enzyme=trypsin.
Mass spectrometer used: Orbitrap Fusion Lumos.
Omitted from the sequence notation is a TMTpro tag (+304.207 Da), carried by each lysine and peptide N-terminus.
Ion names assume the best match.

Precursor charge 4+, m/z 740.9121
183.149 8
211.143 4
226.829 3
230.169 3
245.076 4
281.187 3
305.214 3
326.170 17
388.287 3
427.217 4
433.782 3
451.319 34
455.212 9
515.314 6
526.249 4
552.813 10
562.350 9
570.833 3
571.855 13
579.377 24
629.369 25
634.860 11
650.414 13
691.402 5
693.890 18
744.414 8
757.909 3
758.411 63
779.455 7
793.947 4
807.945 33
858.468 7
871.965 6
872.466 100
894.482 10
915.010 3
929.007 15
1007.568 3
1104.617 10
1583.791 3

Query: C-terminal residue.
K, that is, lysine.

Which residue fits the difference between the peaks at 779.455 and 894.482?
Spacing 115.027 -> aspartate (D), residue mass 115.027.

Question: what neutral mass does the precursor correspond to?
2959.619 Da, which is the difference m/z − 1.00728 multiplied by 4.

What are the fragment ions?
451.32 = y1, 579.38 = y2, 650.41 = y3, 779.46 = y4, 894.48 = y5, 1007.57 = y6, 1104.62 = y7, 552.81 = y7 2+, 433.78 = b2 2+, 515.31 = b3 2+, 571.86 = b4 2+, 629.37 = b5 2+, 693.89 = b6 2+, 758.41 = b7 2+, 807.95 = b8 2+, 872.47 = b9 2+, 929.01 = b10 2+, 562.35 = y2-NH3, 183.15 = int(IP-CO), 211.14 = int(IP), 245.08 = int(DE), 326.17 = int(PLD), 455.21 = int(PLDE), 526.25 = int(PLDEA), 305.21 = cleaved tag

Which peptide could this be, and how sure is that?
EKYIDEEVEIPLDEAQK, 0.98

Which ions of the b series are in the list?
b2, b3, b4, b5, b6, b7, b8, b9 and b10.